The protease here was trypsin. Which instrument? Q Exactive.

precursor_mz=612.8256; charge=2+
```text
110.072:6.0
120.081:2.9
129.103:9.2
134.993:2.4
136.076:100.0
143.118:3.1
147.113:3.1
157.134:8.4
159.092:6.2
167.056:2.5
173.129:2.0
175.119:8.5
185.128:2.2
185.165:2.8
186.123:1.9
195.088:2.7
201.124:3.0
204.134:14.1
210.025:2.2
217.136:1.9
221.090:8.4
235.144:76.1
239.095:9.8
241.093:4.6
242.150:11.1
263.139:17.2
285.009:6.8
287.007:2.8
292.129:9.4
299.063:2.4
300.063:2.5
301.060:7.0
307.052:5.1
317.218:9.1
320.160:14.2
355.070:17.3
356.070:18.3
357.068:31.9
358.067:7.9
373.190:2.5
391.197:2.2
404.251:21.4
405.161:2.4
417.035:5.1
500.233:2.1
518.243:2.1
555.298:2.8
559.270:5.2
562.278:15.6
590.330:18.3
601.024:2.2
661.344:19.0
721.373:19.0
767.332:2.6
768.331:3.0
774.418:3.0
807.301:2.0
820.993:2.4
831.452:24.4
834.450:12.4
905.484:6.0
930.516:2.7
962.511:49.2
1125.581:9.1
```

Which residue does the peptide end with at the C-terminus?
K, lysine.

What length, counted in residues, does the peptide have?
The peptide is 11 residues long.

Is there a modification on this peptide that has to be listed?
Negative.

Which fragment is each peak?
147.11,y1
204.13,y2
317.22,y3
404.25,y4
590.33,y5
721.37,y6
834.45,y7
905.48,y8
962.51,y9
1125.58,y10
263.14,b2
320.16,b3
391.20,b4
129.10,y1-H2O
186.12,y2-H2O
373.19,b4-H2O
235.14,a2
157.13,int. AL-CO
173.13,int. SL-CO
185.13,int. AL
201.12,int. SL
221.09,int. YG
242.15,int. GAL
292.13,int. YGA
405.16,int. MWS
518.24,int. LMWS
136.08,imm Y
159.09,imm W

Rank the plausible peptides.
VYGALMWSLGK
Conf.: almost certain, 99%

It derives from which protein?
EH domain-containing protein 3 (EHD3, Q9NZN3), residues 232 to 242 (not unique: other genes encoding it, 2).

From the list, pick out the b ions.
b2, b3 and b4.

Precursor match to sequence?
Referenced to the computed m/z of 612.8259, the error is -0.5 ppm.

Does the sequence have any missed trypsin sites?
No missed sites.